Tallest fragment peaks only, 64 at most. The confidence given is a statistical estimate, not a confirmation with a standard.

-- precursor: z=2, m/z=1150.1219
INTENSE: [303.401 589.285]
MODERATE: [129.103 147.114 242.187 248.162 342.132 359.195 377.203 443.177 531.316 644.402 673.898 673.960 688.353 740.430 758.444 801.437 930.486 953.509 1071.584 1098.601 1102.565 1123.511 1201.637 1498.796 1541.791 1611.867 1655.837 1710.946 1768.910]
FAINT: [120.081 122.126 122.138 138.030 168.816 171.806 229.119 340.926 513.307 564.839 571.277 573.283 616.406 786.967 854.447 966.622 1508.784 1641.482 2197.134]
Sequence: IKTTSINPGWVATEIVPDETK (secure, 99%)
Modifications: none; Chemical formula: C103H167N25O34; Error: +8.1 ppm; Explained intensity: 72%; Bonds covered: 13 of 20; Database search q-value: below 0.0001; Neutral mass: 2298.229 Da; Order not fixed by the main ion series: I1-K2, T3-S5, P8-W10, A12-T13, P17-D18
Peak annotations:
- 129.103: y1-H2O
- 147.114: y1
- 242.187: b2
- 248.162: y2
- 342.132: int. PDE
- 359.195: y3-H2O
- 377.203: y3
- 443.177: int. PDET
- 513.307: b5-H2O
- 531.316: b5
- 571.277: y5-H2O
- 589.285: y5
- 616.406: a6
- 644.402: b6
- 688.353: y6
- 740.430: b7-H2O
- 758.444: b7
- 801.437: y7
- 930.486: y8
- 953.509: b18-NH3(2+)
- 1098.601: b10
- 1102.565: y10
- 1201.637: y11
- 1498.796: b14
- 1541.791: y14
- 1611.867: b15
- 1655.837: y15
- 1710.946: b16
- 1768.910: y16

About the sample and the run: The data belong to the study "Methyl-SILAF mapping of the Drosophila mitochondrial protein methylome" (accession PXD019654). The biological material was derived from Drosophila melanogaster. enzyme=trypsin. Fragmentation type: HCD.